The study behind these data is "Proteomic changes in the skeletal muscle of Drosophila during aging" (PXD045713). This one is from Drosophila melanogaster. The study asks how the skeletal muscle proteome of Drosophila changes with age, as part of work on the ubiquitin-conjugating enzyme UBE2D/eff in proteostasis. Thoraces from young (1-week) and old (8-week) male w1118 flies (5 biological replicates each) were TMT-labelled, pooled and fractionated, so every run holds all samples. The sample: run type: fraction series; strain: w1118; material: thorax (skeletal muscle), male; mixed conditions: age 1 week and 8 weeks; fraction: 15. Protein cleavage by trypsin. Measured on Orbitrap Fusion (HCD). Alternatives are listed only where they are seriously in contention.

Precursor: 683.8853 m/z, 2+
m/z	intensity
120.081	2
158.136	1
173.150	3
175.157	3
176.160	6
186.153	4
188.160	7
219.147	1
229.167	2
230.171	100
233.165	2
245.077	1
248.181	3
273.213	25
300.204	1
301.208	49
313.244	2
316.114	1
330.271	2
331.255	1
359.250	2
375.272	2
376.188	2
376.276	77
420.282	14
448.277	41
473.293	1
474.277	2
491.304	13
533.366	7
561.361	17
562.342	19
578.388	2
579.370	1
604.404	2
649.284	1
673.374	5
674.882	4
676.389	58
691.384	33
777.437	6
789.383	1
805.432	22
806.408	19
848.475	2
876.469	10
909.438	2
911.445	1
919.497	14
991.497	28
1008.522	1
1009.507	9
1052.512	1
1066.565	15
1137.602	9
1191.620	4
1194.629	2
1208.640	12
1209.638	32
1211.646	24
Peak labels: y1 +K(+229.16) 376.276, y2 +D 491.304, y3 +A 562.342, y4 +E 691.384, y5 +D 806.408, y6 +L 919.497, y7 +F 1066.565, b1 +(+229.16)-A 301.208, b2 +F 448.277, b3 +L 561.361, b4 +D 676.389, b5 +E 805.432, b6 +A 876.469, b7 +D 991.497, y1-NH3 359.250, y2-H2O 473.293, y2-NH3 474.277, y4-H2O 673.374, y5-NH3 789.383, a1 273.213, a2 420.282, a3 533.366, a5 777.437, a6 848.475, precursor-H2O++ 674.882, int DE 245.077, int DEA 316.114, int FLD 376.188, immonium F 120.081, cleaved tag 230.171
Best candidate: (+229.16)-AFLDEADK(+229.16) [firm, 99%]
PTMs: a TMT 6/10/11-plex tag on the N-terminus and a TMT 6/10/11-plex tag on K8 | Formula: C56[13C]8H101N11[15N]2O19 | Share of listed intensity explained: 80% | Bonds covered: 7 of 7 | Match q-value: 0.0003 | From protein: Putative riboflavin kinase (Rfk, O76206) | Protein positions: 129-136 | Organism: Drosophila melanogaster | Precursor neutral mass: 1365.756 Da | Residues whose order the peaks leave open: none